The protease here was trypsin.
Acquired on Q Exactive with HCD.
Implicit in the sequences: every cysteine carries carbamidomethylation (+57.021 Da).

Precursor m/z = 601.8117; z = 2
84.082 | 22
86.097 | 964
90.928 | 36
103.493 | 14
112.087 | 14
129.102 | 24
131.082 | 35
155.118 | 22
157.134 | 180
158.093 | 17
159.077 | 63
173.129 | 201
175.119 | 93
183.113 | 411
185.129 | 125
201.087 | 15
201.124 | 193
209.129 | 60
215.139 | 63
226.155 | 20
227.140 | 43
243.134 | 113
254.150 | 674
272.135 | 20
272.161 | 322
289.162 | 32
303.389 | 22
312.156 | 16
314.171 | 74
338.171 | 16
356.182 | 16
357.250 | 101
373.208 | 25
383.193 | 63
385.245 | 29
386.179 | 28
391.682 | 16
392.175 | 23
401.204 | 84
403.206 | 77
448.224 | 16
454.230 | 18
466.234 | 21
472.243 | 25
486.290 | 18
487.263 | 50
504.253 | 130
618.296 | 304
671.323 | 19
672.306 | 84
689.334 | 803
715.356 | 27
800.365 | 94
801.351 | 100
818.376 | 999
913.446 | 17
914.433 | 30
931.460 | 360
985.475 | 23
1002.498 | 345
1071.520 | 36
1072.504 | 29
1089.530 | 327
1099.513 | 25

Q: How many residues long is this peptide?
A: It contains 11 residues.

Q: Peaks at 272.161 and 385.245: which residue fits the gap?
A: The observed gap, 113.084, agrees with the residue mass of leucine or isoleucine (L/I), 113.084.

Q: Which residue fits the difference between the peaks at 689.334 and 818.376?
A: For a gap of 129.042, the match is glutamate (E), with residue mass 129.043.

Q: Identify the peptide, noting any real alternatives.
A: ISALEANTNNR - 0.99

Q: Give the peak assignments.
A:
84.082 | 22 ?
86.097 | 964 immonium L/I
90.928 | 36 ?
103.493 | 14 ?
112.087 | 14 immonium R-NH3
129.102 | 24 ?
131.082 | 35 internal SA-CO
155.118 | 22 ?
157.134 | 180 internal AL-CO
158.093 | 17 y1-NH3
159.077 | 63 internal SA
173.129 | 201 a2
175.119 | 93 y1
183.113 | 411 b2-H2O
185.129 | 125 internal AL
201.087 | 15 internal EA
201.124 | 193 b2
209.129 | 60 ?
215.139 | 63 internal LE-CO
226.155 | 20 ?
227.140 | 43 ?
243.134 | 113 internal LE
254.150 | 674 b3-H2O
272.135 | 20 y2-NH3
272.161 | 322 b3
289.162 | 32 y2
303.389 | 22 ?
312.156 | 16 ?
314.171 | 74 internal ALE
338.171 | 16 ?
356.182 | 16 ?
357.250 | 101 a4
373.208 | 25 ?
383.193 | 63 ?
385.245 | 29 b4
386.179 | 28 y3-NH3
391.682 | 16 ?
392.175 | 23 ?
401.204 | 84 internal SALE
403.206 | 77 y3
448.224 | 16 ?
454.230 | 18 ?
466.234 | 21 y8^2+
472.243 | 25 ?
486.290 | 18 ?
487.263 | 50 ?
504.253 | 130 y4
618.296 | 304 y5
671.323 | 19 y6-H2O
672.306 | 84 y6-NH3
689.334 | 803 y6
715.356 | 27 ?
800.365 | 94 y7-H2O
801.351 | 100 y7-NH3
818.376 | 999 y7
913.446 | 17 y8-H2O
914.433 | 30 y8-NH3
931.460 | 360 y8
985.475 | 23 y9-NH3
1002.498 | 345 y9
1071.520 | 36 y10-H2O
1072.504 | 29 y10-NH3
1089.530 | 327 y10
1099.513 | 25 ?

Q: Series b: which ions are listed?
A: b2, b3 and b4.